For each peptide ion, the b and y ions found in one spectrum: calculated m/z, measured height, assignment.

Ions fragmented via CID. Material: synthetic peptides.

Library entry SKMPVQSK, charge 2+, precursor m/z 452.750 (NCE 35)
147.11	22	y(1)
216.13	388	b(2)
231.14	5	y(4)++
234.14	27	y(2)
272.15	11	b(5)++
279.67	3	y(5)++
336.18	1	b(6)++
345.19	15	y(6)++
347.17	351	b(3)
362.20	15	y(3)
379.70	9	b(7)++
409.23	31	y(7)++
444.23	290	b(4)
461.27	10	y(4)
543.30	17	b(5)
558.32	999	y(5)
671.35	38	b(6)
689.37	945	y(6)
758.39	54	b(7)
817.46	2	y(7)

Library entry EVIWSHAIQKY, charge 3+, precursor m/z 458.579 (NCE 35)
182.08	105	y(1)
229.12	11	b(2)
276.16	12	y(4)++
310.18	27	y(2)
342.20	2	b(3)
376.69	21	b(6)++
380.21	19	y(6)++
412.21	6	b(7)++
423.73	431	y(7)++
438.23	37	y(3)
516.77	999	y(8)++
528.28	1	b(4)
532.78	3	b(9)++
551.32	5	y(4)
573.31	117	y(9)++
615.31	2	b(5)
622.36	11	y(5)
752.37	6	b(6)
759.41	1	y(6)
823.41	1	b(7)
846.45	1	y(7)
936.49	1	b(8)
1032.53	1	y(8)
1064.55	1	b(9)
1145.61	1	y(9)

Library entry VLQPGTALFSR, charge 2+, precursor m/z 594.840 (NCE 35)
175.12	4	y(1)
213.16	74	b(2)
262.15	22	y(2)
297.17	1	y(5)++
341.22	245	b(3)
376.21	7	y(7)++
409.22	49	y(3)
424.73	17	y(8)++
438.27	23	b(4)
488.76	321	y(9)++
495.29	9	b(5)
522.30	48	y(4)
545.31	19	y(10)++
667.38	11	b(7)
694.39	10	y(6)
751.41	15	y(7)
780.46	13	b(8)
848.46	999	y(8)
927.53	16	b(9)
976.52	70	y(9)
1014.56	6	b(10)
1089.61	1	y(10)

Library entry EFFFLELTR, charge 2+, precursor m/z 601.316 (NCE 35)
175.12	41	y(1)
276.17	305	y(2)
277.12	133	b(2)
389.25	734	y(3)
424.19	83	b(3)
463.26	205	y(7)++
518.29	999	y(4)
536.79	26	y(8)++
571.26	96	b(4)
631.38	920	y(5)
684.34	101	b(5)
778.45	512	y(6)
813.38	50	b(6)
925.51	362	y(7)
926.47	148	b(7)
1027.51	57	b(8)
1072.58	3	y(8)

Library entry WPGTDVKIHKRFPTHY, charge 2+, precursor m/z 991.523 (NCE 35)
284.14	3	b(2)
319.14	36	y(2)
341.16	6	b(3)
420.19	15	y(3)
442.21	8	b(4)
517.24	59	y(4)
543.29	3	y(8)++
557.24	65	b(5)
599.83	12	y(9)++
656.30	25	b(6)
659.87	11	b(11)++
664.31	161	y(5)
713.41	237	y(11)++
733.41	11	b(12)++
770.92	25	y(12)++
781.93	9	b(13)++
784.40	99	b(7)
820.41	303	y(6)
821.45	189	y(13)++
832.46	61	b(14)++
849.96	999	y(14)++
897.48	101	b(8)
898.48	398	y(15)++
900.99	637	b(15)++
948.51	227	y(7)
1034.54	89	b(9)
1085.56	435	y(8)
1162.64	109	b(10)
1198.65	206	y(9)
1318.74	65	b(11)
1326.74	150	y(10)
1425.81	287	y(11)
1465.81	90	b(12)
1540.84	26	y(12)
1562.86	5	b(13)
1641.89	11	y(13)
1663.91	10	b(14)
1698.91	41	y(14)
1795.96	2	y(15)

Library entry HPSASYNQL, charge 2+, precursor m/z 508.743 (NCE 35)
197.10	15	b(4)++
235.12	56	b(2)
260.16	53	y(2)
322.15	19	b(6)++
322.15	19	b(3)
374.20	52	y(3)
379.17	140	b(7)++
393.19	203	b(4)
443.20	999	b(8)++
480.22	173	b(5)
537.27	11	y(4)
624.30	17	y(5)
643.28	129	b(6)
695.34	4	y(6)
757.33	140	b(7)
782.37	20	y(7)
885.38	173	b(8)

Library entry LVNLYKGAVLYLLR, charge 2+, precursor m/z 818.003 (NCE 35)
288.20	15	y(2)
327.20	132	b(3)
394.74	2	b(7)++
401.29	30	y(3)
424.27	3	y(7)++
440.29	85	b(4)
516.83	36	y(9)++
536.33	3	b(10)++
564.35	104	y(4)
598.36	38	y(10)++
603.35	95	b(5)
617.86	11	b(11)++
654.91	44	y(11)++
674.41	9	b(12)++
677.43	123	y(5)
711.93	435	y(12)++
731.45	42	b(6)
761.46	71	y(13)++
776.50	120	y(6)
788.47	55	b(7)
847.54	123	y(7)
859.50	37	b(8)
904.56	999	y(8)
958.57	48	b(9)
1032.66	551	y(9)
1071.66	55	b(10)
1195.72	391	y(10)
1234.72	25	b(11)
1308.80	48	y(11)
1347.80	25	b(12)
1422.85	41	y(12)
1460.89	29	b(13)

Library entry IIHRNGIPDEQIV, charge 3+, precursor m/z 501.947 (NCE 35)
227.18	3	b(2)
231.17	22	y(2)
346.20	6	b(6)++
359.23	2	y(3)
364.23	3	b(3)
451.27	7	b(8)++
508.79	4	b(9)++
520.34	2	b(4)
573.31	12	b(10)++
603.30	5	y(5)
634.38	1	b(5)
637.34	331	b(11)++
691.40	3	b(6)
693.88	999	b(12)++
700.35	8	y(6)
804.48	11	b(7)
813.44	1	y(7)
870.46	1	y(8)
901.54	1	b(8)
1016.56	2	b(9)
1140.60	1	y(10)
1145.61	1	b(10)

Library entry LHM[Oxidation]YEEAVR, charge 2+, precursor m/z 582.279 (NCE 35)
175.12	23	y(1)
251.15	509	b(2)
274.19	13	y(2)
302.16	2	y(5)++
345.22	62	y(3)
398.19	134	b(3)
410.17	1	b(6)++
445.69	3	b(7)++
457.21	18	y(7)++
474.27	85	y(4)
525.74	768	y(8)++
561.25	44	b(4)
603.31	71	y(5)
690.29	62	b(5)
766.37	394	y(6)
819.33	48	b(6)
890.37	30	b(7)
913.41	999	y(7)
989.44	69	b(8)
1050.47	7	y(8)

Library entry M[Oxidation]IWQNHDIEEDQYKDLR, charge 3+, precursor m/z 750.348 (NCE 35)
261.13	25	b(2)
266.17	2	y(4)++
288.20	267	y(2)
347.70	5	y(5)++
403.23	22	y(3)
411.73	11	y(6)++
413.69	1	b(6)++
447.21	24	b(3)
469.24	32	y(7)++
471.20	9	b(7)++
531.32	25	y(4)
533.76	26	y(8)++
575.26	17	b(4)
592.26	16	b(9)++
598.28	11	y(9)++
654.83	29	y(10)++
656.78	14	b(10)++
689.31	10	b(5)
694.39	36	y(5)
712.34	51	y(11)++
714.30	91	b(11)++
778.33	24	b(12)++
780.87	64	y(12)++
822.45	30	y(6)
826.37	15	b(6)
837.89	98	y(13)++
859.86	21	b(13)++
901.92	59	y(14)++
923.91	19	b(14)++
937.47	21	y(7)
941.39	37	b(7)
981.42	999	b(15)++
994.96	393	y(15)++
1037.96	19	b(16)++
1051.50	31	y(16)++
1054.48	16	b(8)
1066.52	14	y(8)
1183.52	21	b(9)
1195.56	12	y(9)
1308.64	5	y(10)
1312.56	14	b(10)
1423.67	3	y(11)
1427.59	22	b(11)
1555.65	7	b(12)
1560.73	1	y(12)
1674.77	1	y(13)
1718.71	3	b(13)

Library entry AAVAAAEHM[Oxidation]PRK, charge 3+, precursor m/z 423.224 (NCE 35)
143.08	84	b(2)
147.11	5	y(1)
200.64	4	y(3)++
242.15	82	b(3)
274.15	5	y(4)++
303.21	1	y(2)
313.19	43	b(4)
342.68	27	y(5)++
361.19	4	b(8)++
384.22	41	b(5)
400.27	18	y(3)
407.21	55	y(6)++
434.70	4	b(9)++
442.72	90	y(7)++
455.26	11	b(6)
478.24	287	y(8)++
483.23	9	b(10)++
513.76	966	y(9)++
547.30	11	y(4)
561.28	13	b(11)++
563.30	999	y(10)++
584.30	10	b(7)
598.81	109	y(11)++
684.36	1	y(5)
721.36	2	b(8)
813.40	2	y(6)
884.44	2	y(7)
1121.55	1	b(11)

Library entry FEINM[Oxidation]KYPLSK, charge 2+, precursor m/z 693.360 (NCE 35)
234.14	156	y(2)
277.12	320	b(2)
347.23	24	y(3)
368.22	5	y(6)++
390.19	80	b(6)++
390.20	80	b(3)
444.28	895	y(4)
471.72	15	b(7)++
498.76	125	y(8)++
504.25	49	b(4)
520.25	16	b(8)++
555.30	999	y(9)++
607.34	413	y(5)
619.83	162	y(10)++
620.31	162	b(10)++
651.28	160	b(5)
735.44	213	y(6)
779.38	130	b(6)
882.48	155	y(7)
942.44	604	b(7)
996.52	385	y(8)
1039.49	28	b(8)
1109.60	128	y(9)
1152.58	230	b(9)
1238.64	40	y(10)
1239.61	122	b(10)

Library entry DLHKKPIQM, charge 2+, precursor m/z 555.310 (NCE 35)
229.12	13	b(2)
278.12	74	y(2)
360.21	5	b(6)++
366.18	268	b(3)
391.20	23	y(3)
416.76	34	b(7)++
441.25	999	y(7)++
480.78	928	b(8)++
488.25	206	y(4)
494.27	214	b(4)
497.80	733	y(8)++
616.35	288	y(5)
622.37	116	b(5)
719.42	20	b(6)
744.44	393	y(6)
832.50	171	b(7)
881.50	64	y(7)
960.56	23	b(8)
994.59	1	y(8)